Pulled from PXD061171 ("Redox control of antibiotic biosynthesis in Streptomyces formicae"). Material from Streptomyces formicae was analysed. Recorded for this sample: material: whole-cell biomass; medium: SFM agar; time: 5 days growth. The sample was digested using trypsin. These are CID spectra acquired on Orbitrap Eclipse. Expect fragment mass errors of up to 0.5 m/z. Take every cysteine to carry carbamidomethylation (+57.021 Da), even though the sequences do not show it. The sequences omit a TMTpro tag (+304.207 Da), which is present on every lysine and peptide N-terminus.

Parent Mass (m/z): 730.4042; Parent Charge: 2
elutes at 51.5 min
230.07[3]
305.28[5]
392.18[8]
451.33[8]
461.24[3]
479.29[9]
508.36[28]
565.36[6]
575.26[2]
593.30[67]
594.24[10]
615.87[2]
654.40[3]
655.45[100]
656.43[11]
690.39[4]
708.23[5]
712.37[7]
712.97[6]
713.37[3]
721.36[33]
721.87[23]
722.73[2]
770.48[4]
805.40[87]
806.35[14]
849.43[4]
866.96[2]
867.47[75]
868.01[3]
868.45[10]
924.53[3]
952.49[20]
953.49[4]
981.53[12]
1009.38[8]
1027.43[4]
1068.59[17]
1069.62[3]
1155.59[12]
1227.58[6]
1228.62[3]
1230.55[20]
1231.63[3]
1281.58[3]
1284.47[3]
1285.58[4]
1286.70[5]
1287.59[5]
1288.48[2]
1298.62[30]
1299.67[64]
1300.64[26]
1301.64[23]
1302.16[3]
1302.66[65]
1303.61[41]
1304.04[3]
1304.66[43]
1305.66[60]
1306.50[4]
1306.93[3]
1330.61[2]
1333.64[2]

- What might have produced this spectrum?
  * SSNPDFGK 0.99

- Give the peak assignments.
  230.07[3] unassigned
305.28[5] unassigned
392.18[8] b(1)
451.33[8] y(1) or a(2)
461.24[3] b(2)-H2O
479.29[9] b(2)
508.36[28] y(2)
565.36[6] a(3)
575.26[2] b(3)-H2O
593.30[67] b(3)
594.24[10] b(3) isotope
615.87[2] unassigned
654.40[3] unassigned
655.45[100] y(3)
656.43[11] y(3) isotope
690.39[4] b(4)
708.23[5] unassigned
712.37[7] unassigned
712.97[6] unassigned
713.37[3] unassigned
721.36[33] p-H2O++
721.87[23] unassigned
722.73[2] unassigned
770.48[4] y(4)
805.40[87] b(5)
806.35[14] b(5) isotope
849.43[4] y(5)-H2O
866.96[2] unassigned
867.47[75] y(5)
868.01[3] unassigned
868.45[10] unassigned
924.53[3] a(6)
952.49[20] b(6)
953.49[4] b(6) isotope
981.53[12] y(6)
1009.38[8] b(7)
1027.43[4] unassigned
1068.59[17] y(7)
1069.62[3] y(7) isotope
1155.59[12] unassigned
1227.58[6] unassigned
1228.62[3] unassigned
1230.55[20] unassigned
1231.63[3] unassigned
1281.58[3] unassigned
1284.47[3] unassigned
1285.58[4] unassigned
1286.70[5] unassigned
1287.59[5] unassigned
1288.48[2] unassigned
1298.62[30] unassigned
1299.67[64] unassigned
1300.64[26] unassigned
1301.64[23] unassigned
1302.16[3] unassigned
1302.66[65] unassigned
1303.61[41] unassigned
1304.04[3] unassigned
1304.66[43] unassigned
1305.66[60] unassigned
1306.50[4] unassigned
1306.93[3] unassigned
1330.61[2] unassigned
1333.64[2] unassigned